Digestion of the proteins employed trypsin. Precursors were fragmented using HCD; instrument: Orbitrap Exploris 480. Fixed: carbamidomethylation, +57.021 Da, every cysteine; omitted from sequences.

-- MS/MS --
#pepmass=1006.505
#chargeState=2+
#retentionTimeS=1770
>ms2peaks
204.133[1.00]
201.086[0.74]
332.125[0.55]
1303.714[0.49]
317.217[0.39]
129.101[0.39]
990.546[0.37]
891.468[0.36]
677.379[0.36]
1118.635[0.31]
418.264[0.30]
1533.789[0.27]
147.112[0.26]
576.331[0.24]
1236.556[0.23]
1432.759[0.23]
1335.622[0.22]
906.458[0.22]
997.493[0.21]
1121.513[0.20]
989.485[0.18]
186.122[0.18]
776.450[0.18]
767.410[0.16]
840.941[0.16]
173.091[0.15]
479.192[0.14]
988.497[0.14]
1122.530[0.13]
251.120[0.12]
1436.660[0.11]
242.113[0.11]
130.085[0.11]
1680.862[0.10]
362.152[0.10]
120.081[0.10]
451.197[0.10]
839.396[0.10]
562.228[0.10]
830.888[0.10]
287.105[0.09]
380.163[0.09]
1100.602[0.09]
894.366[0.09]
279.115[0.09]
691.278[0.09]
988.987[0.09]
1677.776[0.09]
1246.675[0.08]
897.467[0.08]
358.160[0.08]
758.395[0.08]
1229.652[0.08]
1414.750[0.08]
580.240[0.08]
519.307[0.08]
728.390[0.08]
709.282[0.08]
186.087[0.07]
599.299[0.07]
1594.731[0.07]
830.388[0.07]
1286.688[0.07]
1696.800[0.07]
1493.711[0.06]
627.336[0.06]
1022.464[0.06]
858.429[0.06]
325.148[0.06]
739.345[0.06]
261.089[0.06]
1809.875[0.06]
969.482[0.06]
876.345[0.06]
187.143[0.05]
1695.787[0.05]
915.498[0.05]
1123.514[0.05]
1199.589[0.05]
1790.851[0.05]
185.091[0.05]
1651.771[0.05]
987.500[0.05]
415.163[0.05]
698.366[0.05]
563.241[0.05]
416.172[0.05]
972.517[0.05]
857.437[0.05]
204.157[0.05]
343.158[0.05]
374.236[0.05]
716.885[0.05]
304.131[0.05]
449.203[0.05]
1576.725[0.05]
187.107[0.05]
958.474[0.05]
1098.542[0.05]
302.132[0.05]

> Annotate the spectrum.
147.11	y1 +K
204.13	y2 +G
317.22	y3 +I
418.26	y4 +T
519.31	y5 +T
576.33	y6 +G
677.38	y7 +T
776.45	y8 +V
891.47	y9 +D
990.55	y10 +V
1118.64	y11 +K
1246.68	y12 +Q
1303.71	y13 +G
1432.76	y14 +E
716.89	y14(2+)
1533.79	y15 +T
767.41	y15(2+)
1680.86	y16 +F
840.94	y16(2+)
906.46	y17(2+) +M
201.09	b2 +AE
332.13	b3 +M
479.19	b4 +F
580.24	b5 +T
709.28	b6 +E
894.37	b8 +GQ
1022.46	b9 +K
1121.51	b10 +V
1236.56	b11 +D
1335.62	b12 +V
1436.66	b13 +T
1594.73	b15 +GT
1695.79	b16 +T
129.10	y1-H2O
130.09	y1-NH3
186.12	y2-H2O
187.11	y2-NH3
972.52	y10-H2O
1229.65	y12-NH3
1286.69	y13-NH3
1414.75	y14-H2O
758.40	y15-H2O(2+)
897.47	y17-H2O(2+)
562.23	b5-H2O
691.28	b6-H2O
876.35	b8-H2O
1576.73	b15-H2O
1677.78	b16-H2O
839.40	b16-H2O(2+)
1790.85	b17-H2O
173.09	a2
304.13	a3
451.20	a4
997.49	parent-H2O(2+)
186.09	internal GQ
251.12	internal MF-CO
261.09	internal EM
279.12	internal MF
362.15	internal MFT-H2O
380.16	internal MFT
416.17	internal TEGQ
120.08	immonium F
1696.80	b16 M+1

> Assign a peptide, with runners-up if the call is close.
AEMFTEGQKVDVTGTTIGK
Reliability: almost certain
Competing matches: none found

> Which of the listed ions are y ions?
y1, y2, y3, y4, y5, y6, y7, y8, y9, y10, y11, y12, y13, y14, y15, y16 and y17.

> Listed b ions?
b2, b3, b4, b5, b6, b8, b9, b10, b11, b12, b13, b15 and b16.